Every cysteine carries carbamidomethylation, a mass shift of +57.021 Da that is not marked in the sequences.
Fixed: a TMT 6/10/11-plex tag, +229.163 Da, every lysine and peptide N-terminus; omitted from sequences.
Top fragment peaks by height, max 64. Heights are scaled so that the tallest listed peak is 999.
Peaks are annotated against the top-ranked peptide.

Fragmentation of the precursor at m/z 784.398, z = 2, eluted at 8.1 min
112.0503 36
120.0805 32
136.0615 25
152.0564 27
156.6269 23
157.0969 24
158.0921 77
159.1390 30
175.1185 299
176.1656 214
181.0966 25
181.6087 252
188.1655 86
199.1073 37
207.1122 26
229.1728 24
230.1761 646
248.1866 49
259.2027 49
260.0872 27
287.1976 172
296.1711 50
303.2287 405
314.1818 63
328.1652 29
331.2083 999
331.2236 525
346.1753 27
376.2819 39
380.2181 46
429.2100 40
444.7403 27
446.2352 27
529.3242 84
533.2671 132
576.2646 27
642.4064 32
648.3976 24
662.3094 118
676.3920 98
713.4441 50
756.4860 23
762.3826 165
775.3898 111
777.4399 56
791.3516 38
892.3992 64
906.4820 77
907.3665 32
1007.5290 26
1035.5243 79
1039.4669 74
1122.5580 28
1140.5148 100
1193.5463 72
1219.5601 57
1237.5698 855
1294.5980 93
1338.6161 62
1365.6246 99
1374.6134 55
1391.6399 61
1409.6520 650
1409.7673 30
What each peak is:
| m/z | ion |
|---|---|
| 120.08 | imm F |
| 157.10 | internal GV |
| 158.09 | y(1)-NH3 |
| 175.12 | y(1) |
| 181.10 | internal PT-H2O |
| 199.11 | internal PT |
| 260.09 | internal SDG |
| 314.18 | y(3)-NH3 |
| 328.17 | internal PTF-H2O |
| 331.21 | y(3) |
| 346.18 | internal PTF |
| 429.21 | y(4)-NH3 |
| 446.24 | y(4) |
| 533.27 | y(5) |
| 576.26 | internal PTFTE |
| 662.31 | y(6) |
| 676.39 | b(4) |
| 775.39 | prec-H2O++ |
| 777.44 | b(5) |
| 791.35 | y(7) |
| 892.40 | y(8) |
| 906.48 | b(6) |
| 1007.53 | a(7) |
| 1035.52 | b(7) |
| 1039.47 | y(9) |
| 1122.56 | b(8) |
| 1140.51 | y(10) |
| 1219.56 | b(9)-H2O |
| 1237.57 | b(9) |
| 1294.60 | b(10) |
Peptide candidates:
- TPTFTEESDGVR - 0.99
Molecular formula: C64[13C]4H107N16[15N]O25
Theoretical neutral mass: 1566.7729 Da
Bonds covered: 10 of 11
Protein match: UPF0381 protein YfcZ (yfcZ, P0AD33)
Taxon: Escherichia coli
Precursor neutral mass: 1566.781 Da
Order not shown by the fragments: T1-P2

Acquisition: The biological material was derived from Escherichia coli. Recorded for this sample: strain: DH5-alpha; material: cell lysate digest; medium: LB broth. The protein sample was treated with trypsin for digestion. The peptide ions were fragmented by HCD; the mass spectrometer was Orbitrap Fusion.